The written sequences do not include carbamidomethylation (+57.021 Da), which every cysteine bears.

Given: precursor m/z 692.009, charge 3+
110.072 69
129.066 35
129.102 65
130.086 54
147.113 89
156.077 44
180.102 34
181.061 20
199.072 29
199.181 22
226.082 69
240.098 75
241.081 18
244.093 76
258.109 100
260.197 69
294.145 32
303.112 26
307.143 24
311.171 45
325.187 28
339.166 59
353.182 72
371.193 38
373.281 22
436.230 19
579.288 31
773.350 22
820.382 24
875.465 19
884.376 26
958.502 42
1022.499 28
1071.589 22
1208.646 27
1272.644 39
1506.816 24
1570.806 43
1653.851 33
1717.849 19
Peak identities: 147.113 y1 +K; 260.197 y2 +L; 373.281 y3 +I; 875.465 y7; 1022.499 y8 +M[Oxidation]; 1272.644 y10 +HI; 1570.806 y13 +GLQ; 1717.849 y14 +M[Oxidation]; 244.093 b2 +EN; 129.102 y1-H2O; 130.086 y1-NH3; 958.502 y8-CH4SO; 1071.589 y9-CH4SO; 1208.646 y10-CH4SO; 1506.816 y13-CH4SO; 1653.851 y14-CH4SO; 226.082 b2-H2O; 339.166 b3-H2O; 240.098 internal QE-H2O; 258.109 internal QE; 353.182 internal QEI-H2O; 371.193 internal QEI; 436.230 internal GLQH; 110.072 Imm-H
Candidate: ENLM[Oxidation]GLQHIM[Oxidation]NMQEILK - good
Elemental formula: C87H148N24O28S3; Theoretical neutral mass: 2073.0057 Da; Bonds covered: 9 of 16; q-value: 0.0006

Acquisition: Species listed for the study: Spodoptera frugiperda and Trichoplusia ni. Sample details: strain: Sf21; material: cells; extract: tryptic peptides, high pH reversed-phase prefractionated; method: MaxQuant Andromeda peak list, HCD FTMS. Protein cleavage by trypsin. Note that fragments of known charge are reported as if singly charged.